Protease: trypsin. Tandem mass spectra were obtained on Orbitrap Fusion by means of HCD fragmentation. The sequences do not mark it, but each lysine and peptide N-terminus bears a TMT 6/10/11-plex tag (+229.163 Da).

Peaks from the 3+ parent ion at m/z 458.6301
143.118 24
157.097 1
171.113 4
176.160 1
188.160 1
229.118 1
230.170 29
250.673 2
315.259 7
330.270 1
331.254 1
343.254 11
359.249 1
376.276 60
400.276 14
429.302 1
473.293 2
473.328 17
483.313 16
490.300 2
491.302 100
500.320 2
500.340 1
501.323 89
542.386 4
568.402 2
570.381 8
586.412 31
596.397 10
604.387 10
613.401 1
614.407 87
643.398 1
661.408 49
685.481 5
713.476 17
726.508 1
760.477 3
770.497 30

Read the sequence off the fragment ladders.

The uncharged mass of the precursor at m/z 458.6301 (3+) is 1372.868 Da.

y series read C-terminus first; origin at water plus a proton (19.018):
y1 376.276: +357.258 = K(+229.16)
y2 491.302: +115.026 = D
y3 604.387: +113.085 = L/I
y4 661.408: +57.021 = G
y5 760.477: +99.069 = V
The last y ion falls 613.40 short of MH+, which corresponds to an unread stretch

Starting from a proton (1.007), the b series reads from the N-terminus:
b1 343.254: +342.247 = L/I with the terminal +229.16
b2 400.276: +57.022 = G
b3 501.323: +101.047 = T
b4 614.407: +113.084 = L/I
b5 713.476: +99.069 = V
b6 770.497: +57.021 = G
Delta (MH+ - H2O - last b): 585.37 = an unread stretch

Match: IGTLVGIDK, calculated mass 1372.870 Da. The ladders do not distinguish L from I.

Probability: 0.99
Annotation: y2 491.30, b3 501.32, b4 614.41, y1 376.28, y4 661.41, a4 586.41, b6 770.50, tag ion 230.17, GI-CO internal 143.12, a3 473.33, b5 713.48, b3-H2O 483.31, b2 400.28, b1 343.25, b4-H2O 596.40, y3 604.39, a1 315.26, a5 685.48, GI internal 171.11, y5 760.48, y2-H2O 473.29, y4-H2O 643.40, y1-NH3 359.25, VG internal 157.10, ID internal 229.12